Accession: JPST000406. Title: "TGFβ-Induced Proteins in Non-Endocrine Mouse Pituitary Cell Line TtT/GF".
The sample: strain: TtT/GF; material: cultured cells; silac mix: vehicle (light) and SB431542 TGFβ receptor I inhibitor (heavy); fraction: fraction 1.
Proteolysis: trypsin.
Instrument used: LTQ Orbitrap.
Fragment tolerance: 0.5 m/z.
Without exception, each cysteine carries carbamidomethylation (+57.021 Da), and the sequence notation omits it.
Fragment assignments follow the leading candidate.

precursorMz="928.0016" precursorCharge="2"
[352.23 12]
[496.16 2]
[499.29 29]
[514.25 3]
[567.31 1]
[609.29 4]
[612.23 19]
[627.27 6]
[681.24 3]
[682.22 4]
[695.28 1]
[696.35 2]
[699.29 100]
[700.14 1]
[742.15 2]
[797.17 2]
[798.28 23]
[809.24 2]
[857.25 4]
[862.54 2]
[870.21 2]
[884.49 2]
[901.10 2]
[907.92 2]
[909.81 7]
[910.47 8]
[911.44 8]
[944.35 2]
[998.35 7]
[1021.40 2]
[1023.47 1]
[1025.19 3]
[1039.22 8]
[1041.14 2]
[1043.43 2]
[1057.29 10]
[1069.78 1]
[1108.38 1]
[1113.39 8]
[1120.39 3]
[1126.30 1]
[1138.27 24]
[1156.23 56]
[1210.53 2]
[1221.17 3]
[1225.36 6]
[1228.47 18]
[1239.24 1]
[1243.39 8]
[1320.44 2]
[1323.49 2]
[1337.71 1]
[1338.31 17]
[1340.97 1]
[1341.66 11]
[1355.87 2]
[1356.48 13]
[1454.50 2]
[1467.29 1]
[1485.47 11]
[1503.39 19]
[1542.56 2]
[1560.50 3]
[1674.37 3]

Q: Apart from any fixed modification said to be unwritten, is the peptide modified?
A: Yes, specifically a heavy SILAC label on R17.

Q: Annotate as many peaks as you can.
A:
  352.23 y3
  499.29 y4
  612.23 y5
  699.29 y6
  798.28 y7
  911.44 y8
  998.35 y9
  1113.39 y10
  1228.47 y11
  1341.66 y12
  514.25 b5
  627.27 b6
  742.15 b7
  857.25 b8
  944.35 b9
  1057.29 b10
  1156.23 b11
  1243.39 b12
  1356.48 b13
  1503.39 b14
  1560.50 b15
  681.24 y6-H2O
  682.22 y6-NH3
  1210.53 y11-H2O
  496.16 b5-H2O
  609.29 b6-H2O
  1039.22 b10-H2O
  1138.27 b11-H2O
  1225.36 b12-H2O
  1485.47 b14-H2O
  1542.56 b15-H2O
  700.14 y6+i

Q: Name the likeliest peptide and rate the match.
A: ATDLLLDDSLVSLFGNR[+6.0201]
Confidence: 0.99

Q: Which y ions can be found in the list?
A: y3, y4, y5, y6, y7, y8, y9, y10, y11 and y12.

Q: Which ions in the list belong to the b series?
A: b5, b6, b7, b8, b9, b10, b11, b12, b13, b14 and b15.

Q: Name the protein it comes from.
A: Peroxiredoxin-5, mitochondrial (Prdx5, P99029), residues 156 to 172.

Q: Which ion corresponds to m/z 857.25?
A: The peak at m/z 857.25 comes from b8, that is, the first 8 residues (ATDLLLDD), charge 1+.